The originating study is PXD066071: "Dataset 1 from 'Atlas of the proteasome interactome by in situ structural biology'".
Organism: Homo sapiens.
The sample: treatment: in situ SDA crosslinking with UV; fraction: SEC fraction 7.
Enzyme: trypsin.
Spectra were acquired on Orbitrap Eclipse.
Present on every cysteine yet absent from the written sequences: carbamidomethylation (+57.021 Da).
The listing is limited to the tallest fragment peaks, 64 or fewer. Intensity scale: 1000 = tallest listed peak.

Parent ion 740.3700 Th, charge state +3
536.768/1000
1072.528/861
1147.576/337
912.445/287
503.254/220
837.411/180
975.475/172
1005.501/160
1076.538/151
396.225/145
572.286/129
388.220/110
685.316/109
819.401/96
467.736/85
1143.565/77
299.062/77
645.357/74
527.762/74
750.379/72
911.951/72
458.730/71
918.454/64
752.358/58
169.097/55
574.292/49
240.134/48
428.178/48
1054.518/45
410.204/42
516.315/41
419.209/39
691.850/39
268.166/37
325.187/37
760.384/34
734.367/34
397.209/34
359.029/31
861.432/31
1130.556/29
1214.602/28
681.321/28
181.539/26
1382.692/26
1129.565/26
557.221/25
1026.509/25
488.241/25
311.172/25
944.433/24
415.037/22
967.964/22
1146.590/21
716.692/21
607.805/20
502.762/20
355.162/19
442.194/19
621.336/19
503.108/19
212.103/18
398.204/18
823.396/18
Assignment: APVQPQQ[Deamidated]SPAAAPGGTDEKPSGK 70%; or PAVQPQQ[Deamidated]SPAAAPGGTDEKPSGK 15%; or APVQPQ[Deamidated]QSPAAAPGGTDEKPSGK 10%
Neutral mass: 2218.088 Da
Labelled peaks for the first candidate:
388.220: y4
516.315: y5 +K
645.357: y6 +E
760.384: y7 +D
861.432: y8 +T
918.454: y9 +G
975.475: y10 +G
488.241: y10++
1072.528: y11 +P
536.768: y11++
1143.565: y12 +A
572.286: y12++
1214.602: y13 +A
607.805: y13++
1382.692: y15 +PA
691.850: y15++
912.445: y19++
716.692: y22+++ +PVQ
169.097: b2 +AP
268.166: b3 +V
396.225: b4 +Q
621.336: b6 +PQ
750.379: b7 +Q[Deamidated]
837.411: b8 +S
1005.501: b10 +PA
1076.538: b11 +A
1147.576: b12 +A
1054.518: y11-H2O
527.762: y11-H2O++
967.964: y20-NH3++
819.401: b8-H2O
1129.565: b12-H2O
1130.556: b12-NH3
734.367: precursor-H2O+++
212.103: internal-PGG
240.134: internal-PAA
311.172: internal-PAAA
325.187: internal-PVQ
355.162: internal-PQQ[Deamidated]
428.178: internal-PGGTD
442.194: internal-PQQ[Deamidated]S
557.221: internal-PGGTDE